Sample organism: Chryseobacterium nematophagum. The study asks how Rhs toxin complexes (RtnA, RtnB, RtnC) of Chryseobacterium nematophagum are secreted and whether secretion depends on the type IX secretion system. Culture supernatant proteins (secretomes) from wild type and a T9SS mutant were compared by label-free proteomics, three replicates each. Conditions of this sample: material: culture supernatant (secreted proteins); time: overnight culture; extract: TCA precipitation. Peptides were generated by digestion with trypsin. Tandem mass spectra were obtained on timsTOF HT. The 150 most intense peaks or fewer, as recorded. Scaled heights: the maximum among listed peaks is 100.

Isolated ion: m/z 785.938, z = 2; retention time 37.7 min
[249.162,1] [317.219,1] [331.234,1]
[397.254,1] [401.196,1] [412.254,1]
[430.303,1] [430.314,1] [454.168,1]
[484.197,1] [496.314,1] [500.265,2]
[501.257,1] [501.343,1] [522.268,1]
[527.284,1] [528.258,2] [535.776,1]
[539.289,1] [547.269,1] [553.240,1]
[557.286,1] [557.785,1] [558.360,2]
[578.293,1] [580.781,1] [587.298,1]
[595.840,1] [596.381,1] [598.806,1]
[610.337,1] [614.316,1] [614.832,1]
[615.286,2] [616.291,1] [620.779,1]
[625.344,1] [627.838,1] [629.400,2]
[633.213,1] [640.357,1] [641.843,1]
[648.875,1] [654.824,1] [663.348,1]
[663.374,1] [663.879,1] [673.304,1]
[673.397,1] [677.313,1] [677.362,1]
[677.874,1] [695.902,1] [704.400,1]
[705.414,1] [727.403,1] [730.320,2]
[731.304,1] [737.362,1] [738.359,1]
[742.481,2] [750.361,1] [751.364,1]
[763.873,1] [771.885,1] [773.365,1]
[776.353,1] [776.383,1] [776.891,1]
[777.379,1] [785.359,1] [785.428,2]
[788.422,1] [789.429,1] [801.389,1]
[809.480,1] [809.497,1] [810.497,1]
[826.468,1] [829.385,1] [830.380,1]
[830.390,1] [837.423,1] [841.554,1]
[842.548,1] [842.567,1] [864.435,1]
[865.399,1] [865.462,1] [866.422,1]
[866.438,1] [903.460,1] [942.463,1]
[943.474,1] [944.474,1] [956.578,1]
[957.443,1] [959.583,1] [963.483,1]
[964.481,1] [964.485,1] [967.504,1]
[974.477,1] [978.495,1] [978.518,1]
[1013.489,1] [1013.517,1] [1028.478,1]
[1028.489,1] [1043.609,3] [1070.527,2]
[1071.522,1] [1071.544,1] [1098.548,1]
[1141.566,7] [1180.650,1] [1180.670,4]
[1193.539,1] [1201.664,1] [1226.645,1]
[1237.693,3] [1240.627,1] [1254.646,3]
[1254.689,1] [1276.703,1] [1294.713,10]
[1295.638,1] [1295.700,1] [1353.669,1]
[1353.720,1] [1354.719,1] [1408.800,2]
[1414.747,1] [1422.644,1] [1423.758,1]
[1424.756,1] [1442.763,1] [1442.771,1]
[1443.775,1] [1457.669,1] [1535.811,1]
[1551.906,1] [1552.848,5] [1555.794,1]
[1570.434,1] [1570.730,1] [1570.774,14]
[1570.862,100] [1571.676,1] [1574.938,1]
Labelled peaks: y3 at 317.219, y4 at 430.303, y5 at 501.343, y6 at 558.360, y7 at 629.400, y8 at 742.481, y9 at 841.554, y10 at 956.578, y11 at 1043.609, y12 at 1180.670, y13 at 1237.693, y14 at 1294.713, y15 2+ at 704.400, b5 at 528.258, b6 at 615.286, b7 at 730.320, b8 at 829.385, b9 at 942.463, b10 at 1013.517, b11 at 1070.527, b11 2+ at 535.776, b12 at 1141.566, b13 at 1254.646, b13 2+ at 627.838, b14 at 1353.720, b14 2+ at 677.362, b15 at 1424.756, y13-H2O 2+ at 610.337, y14-H2O at 1276.703, a2 at 249.162, a5 at 500.265, a6 at 587.298, a8 at 801.389, prec at 1570.862, b6 iso1 at 616.291, b8 iso1 at 830.390, b9 iso1 at 943.474, b9 iso2 at 944.474, b11 iso1 at 1071.522, b14 iso1 at 1354.719
Suggested sequence: YLGGHSDVIAGALVAK, almost certain, 99%
PTMs: none | Molecular formula: C71H115N19O21 | Theoretical neutral mass: 1569.8515 Da | Matched intensity: 75% | Cleavages seen: 15 of 15 | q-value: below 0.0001 | Neutral mass: 1569.861 Da